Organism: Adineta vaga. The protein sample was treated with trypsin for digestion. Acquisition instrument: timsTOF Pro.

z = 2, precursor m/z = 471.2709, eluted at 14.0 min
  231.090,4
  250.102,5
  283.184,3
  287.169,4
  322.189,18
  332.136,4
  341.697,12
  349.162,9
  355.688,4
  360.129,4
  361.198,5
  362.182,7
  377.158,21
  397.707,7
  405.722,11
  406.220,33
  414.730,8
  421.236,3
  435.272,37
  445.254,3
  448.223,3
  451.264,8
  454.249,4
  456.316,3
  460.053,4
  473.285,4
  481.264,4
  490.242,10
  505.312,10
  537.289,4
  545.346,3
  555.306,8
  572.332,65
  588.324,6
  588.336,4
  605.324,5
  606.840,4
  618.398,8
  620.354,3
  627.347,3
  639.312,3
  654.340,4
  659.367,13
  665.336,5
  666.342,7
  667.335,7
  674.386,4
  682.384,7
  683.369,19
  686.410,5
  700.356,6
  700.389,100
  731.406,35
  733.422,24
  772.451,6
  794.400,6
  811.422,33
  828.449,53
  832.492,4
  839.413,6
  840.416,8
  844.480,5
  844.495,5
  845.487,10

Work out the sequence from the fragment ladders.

The neutral mass of the precursor (m/z 471.2709, 2+) is 940.527 Da.

The y ions, taken from the C-terminus, build up from water plus a proton (19.018):
y2 322.189: +303.171 = a gap (could be F + R, in either order)
y3 435.272: +113.083 = L/I
y4 572.332: +137.060 = H
y5 700.389: +128.057 = Q
y6 828.449: +128.060 = Q
Mass difference, last y ion to MH+: 113.09 = L/I

So far the sequence reads LQQHL(303.171 Da), with masses in place of the unread parts. L is written for L/I.

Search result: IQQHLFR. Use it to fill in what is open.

Gap 303.171 -> FR (303.170)
The peptide's calculated mass is 940.524 Da.

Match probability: 99%
Annotation: y_2 322.189, y_3 435.272, y_4 572.332, y_5 700.389, y_6 828.449, y_6^2 414.730, b_5 620.354, y_4-NH3 555.306, y_5-NH3 683.369, y_6-NH3 811.422, y_6-NH3^2 406.220, b_4-NH3 490.242